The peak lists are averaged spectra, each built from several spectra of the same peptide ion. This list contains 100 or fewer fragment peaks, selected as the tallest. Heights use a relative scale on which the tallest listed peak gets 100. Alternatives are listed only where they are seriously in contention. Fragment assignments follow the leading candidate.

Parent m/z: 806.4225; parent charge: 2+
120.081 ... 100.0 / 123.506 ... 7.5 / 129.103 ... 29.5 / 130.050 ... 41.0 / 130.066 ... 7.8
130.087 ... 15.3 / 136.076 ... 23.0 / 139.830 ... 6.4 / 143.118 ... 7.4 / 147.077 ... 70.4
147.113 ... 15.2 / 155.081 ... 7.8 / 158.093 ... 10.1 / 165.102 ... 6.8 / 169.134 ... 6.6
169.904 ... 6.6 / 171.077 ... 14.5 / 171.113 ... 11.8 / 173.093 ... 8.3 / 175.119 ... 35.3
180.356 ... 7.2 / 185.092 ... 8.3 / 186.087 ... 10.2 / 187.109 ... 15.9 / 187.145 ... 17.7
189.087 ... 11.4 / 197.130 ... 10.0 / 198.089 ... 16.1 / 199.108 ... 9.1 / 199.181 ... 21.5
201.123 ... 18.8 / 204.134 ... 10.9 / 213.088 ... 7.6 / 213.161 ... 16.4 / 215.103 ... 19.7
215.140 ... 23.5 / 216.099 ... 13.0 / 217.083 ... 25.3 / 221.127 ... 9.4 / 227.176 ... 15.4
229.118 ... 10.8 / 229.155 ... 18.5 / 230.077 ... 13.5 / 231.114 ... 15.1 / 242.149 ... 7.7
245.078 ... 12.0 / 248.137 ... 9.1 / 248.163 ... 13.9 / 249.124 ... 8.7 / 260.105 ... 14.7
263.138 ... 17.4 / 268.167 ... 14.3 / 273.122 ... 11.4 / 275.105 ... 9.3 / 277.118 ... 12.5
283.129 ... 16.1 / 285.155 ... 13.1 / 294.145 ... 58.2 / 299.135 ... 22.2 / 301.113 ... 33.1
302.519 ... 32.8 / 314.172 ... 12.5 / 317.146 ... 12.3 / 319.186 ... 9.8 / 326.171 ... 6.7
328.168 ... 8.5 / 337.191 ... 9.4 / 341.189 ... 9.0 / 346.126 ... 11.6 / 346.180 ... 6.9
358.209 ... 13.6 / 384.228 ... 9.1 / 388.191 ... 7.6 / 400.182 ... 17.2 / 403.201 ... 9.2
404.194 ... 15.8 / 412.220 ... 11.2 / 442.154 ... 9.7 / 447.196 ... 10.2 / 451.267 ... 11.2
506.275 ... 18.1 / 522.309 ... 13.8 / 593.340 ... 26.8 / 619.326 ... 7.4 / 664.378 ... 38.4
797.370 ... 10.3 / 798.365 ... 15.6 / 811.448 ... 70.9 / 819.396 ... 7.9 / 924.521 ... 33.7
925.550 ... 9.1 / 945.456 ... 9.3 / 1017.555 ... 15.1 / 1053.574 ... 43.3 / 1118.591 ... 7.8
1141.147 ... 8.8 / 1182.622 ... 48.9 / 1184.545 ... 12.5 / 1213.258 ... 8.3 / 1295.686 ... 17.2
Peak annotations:
y1 +R	175.12
y3 +YL	451.27
y4 +A	522.31
y5 +A	593.34
y6 +A	664.38
y7 +F	811.45
y8 +L	924.52
y9 +E	1053.57
y10 +E	1182.62
b3 +GSA	216.10
b4 +T	317.15
y1-NH3	158.09
b3-H2O	198.09
b4-H2O	299.14
b5-H2O	412.22
F immonium	120.08
Y immonium	136.08
ID: GSATLEELFAAAYLR
Chance of being right: 99%
Competing matches: none
Modifications: none; Calculated monoisotopic mass: 1610.8304 Da; Intensity explained: 31%

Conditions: Sampled organism(s): Escherichia coli. These are HCD spectra.